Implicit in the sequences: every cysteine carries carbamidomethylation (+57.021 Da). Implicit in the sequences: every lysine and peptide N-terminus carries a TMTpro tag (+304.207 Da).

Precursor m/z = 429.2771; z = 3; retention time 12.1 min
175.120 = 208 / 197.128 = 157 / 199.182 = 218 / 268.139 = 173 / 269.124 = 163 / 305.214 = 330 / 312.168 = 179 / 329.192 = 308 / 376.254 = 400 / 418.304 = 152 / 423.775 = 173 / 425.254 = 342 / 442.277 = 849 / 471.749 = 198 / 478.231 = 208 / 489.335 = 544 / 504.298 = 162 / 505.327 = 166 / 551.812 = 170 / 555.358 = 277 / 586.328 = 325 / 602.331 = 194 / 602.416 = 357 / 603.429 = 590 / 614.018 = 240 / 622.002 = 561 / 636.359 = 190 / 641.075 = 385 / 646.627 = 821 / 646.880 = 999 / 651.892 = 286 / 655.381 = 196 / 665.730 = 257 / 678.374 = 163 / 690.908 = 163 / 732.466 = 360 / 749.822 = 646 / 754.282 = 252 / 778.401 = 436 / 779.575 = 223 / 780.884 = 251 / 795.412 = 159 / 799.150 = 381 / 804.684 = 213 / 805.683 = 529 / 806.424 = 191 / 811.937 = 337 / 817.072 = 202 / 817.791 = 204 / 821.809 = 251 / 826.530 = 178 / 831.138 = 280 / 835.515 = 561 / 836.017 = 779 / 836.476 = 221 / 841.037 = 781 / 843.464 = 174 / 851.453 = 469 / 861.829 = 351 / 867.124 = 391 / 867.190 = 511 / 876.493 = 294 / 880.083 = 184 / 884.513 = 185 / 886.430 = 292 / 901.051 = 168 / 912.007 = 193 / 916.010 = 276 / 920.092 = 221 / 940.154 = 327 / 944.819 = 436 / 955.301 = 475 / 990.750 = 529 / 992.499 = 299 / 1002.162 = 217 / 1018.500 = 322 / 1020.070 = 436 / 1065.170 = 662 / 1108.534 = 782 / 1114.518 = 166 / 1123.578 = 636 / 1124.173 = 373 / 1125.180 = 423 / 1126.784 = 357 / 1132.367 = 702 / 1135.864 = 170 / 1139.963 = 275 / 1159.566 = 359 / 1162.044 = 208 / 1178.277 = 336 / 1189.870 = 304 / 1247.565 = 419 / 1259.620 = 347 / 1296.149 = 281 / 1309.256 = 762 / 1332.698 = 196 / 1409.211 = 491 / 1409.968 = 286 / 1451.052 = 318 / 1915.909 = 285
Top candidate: ALIEILAT[Dehydrated]R (prob. 40%)
Assigned peaks: 175.12 -> y1+ | 329.19 -> y3+ | 442.28 -> y4+ | 555.36 -> y5+ | 376.25 -> b1+ | 489.34 -> b2+ | 602.42 -> b3+ | 312.17 -> y3-NH3+ | 425.25 -> y4-NH3+ | 826.53 -> b5-H2O+ | 305.21 -> whole tag

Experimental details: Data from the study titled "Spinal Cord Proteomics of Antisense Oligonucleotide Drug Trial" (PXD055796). The sample under study is from Homo sapiens. Experimental condition: run type: fraction series; material: spinal cord tissue; extract: high-pH reversed-phase peptide fraction; fraction: 28. Protease for the digest: trypsin. Mass spectrometer: Orbitrap Astral. Fragmentation method: HCD.